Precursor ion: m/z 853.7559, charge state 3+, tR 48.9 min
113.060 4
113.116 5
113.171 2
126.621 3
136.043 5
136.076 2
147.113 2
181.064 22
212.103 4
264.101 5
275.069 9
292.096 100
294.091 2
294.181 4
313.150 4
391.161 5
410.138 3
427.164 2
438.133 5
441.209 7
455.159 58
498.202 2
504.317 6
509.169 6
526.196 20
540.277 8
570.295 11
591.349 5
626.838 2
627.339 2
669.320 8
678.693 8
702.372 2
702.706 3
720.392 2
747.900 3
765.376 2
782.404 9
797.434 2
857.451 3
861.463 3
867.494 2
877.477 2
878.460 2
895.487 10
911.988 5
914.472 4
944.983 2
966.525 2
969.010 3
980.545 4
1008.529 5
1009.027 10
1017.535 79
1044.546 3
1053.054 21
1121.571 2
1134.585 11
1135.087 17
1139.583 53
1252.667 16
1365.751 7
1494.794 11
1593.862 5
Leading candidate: M(diox)QYAPNTQVEILPQGHESPIFK (probable, 85%) or other (unlikely, 15%)
Modified residues: dioxidation on M1; Formula: C114H175N29O36S; Calculated monoisotopic mass: 2558.2475 Da; Matched intensity: 86%; Bonds covered: 18 of 21; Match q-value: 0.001; Taxon: Homo sapiens
Peak assignments:
| m/z | ion |
|---|---|
| 136.043 | a1 |
| 136.076 | imm. Y |
| 147.113 | y1 |
| 212.103 | int(PN) |
| 264.101 | a2 |
| 275.069 | b2-NH3 |
| 292.096 | b2 |
| 294.181 | y2 |
| 313.150 | int(PNT) |
| 427.164 | a3 |
| 438.133 | b3-NH3 |
| 441.209 | int(PNTQ) |
| 455.159 | b3 |
| 498.202 | a4 |
| 504.317 | y4 |
| 509.169 | b4-NH3 |
| 526.196 | b4 |
| 540.277 | int(PNTQV) |
| 570.295 | y10 2+ |
| 591.349 | y5 |
| 626.838 | y11 2+ |
| 627.339 | y11 2+ isotope |
| 669.320 | int(PNTQVE) |
| 702.372 | y19 3+ |
| 702.706 | y19 3+ isotope |
| 720.392 | y6 |
| 747.900 | y13 2+ |
| 797.434 | y14 2+ |
| 857.451 | y7 |
| 861.463 | y15 2+ |
| 911.988 | y16 2+ |
| 914.472 | y8 |
| 969.010 | y17 2+ |
| 1008.529 | y18-H2O 2+ |
| 1009.027 | y18-NH3 2+ |
| 1017.535 | y18 2+ |
| 1044.546 | y19-NH3 2+ |
| 1053.054 | y19 2+ |
| 1121.571 | y10-H2O |
| 1134.585 | y20 2+ |
| 1135.087 | y20 2+ isotope |
| 1139.583 | y10 |
| 1252.667 | y11 |
| 1365.751 | y12 |
| 1494.794 | y13 |
| 1593.862 | y14 |

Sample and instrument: The sample was sourced from Homo sapiens. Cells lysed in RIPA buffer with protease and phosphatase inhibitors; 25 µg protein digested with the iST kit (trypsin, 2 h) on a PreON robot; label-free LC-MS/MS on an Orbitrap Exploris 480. Sample conditions: material: PBMC-derived macrophages; treatment: IFN-gamma; dose: 10 ng/mL; time: 48 h; medium: RPMI-1640 with 5% human serum and M-CSF. The proteins were cleaved with trypsin. The fragmentation method was HCD, and the measurements were made on Orbitrap Exploris 480.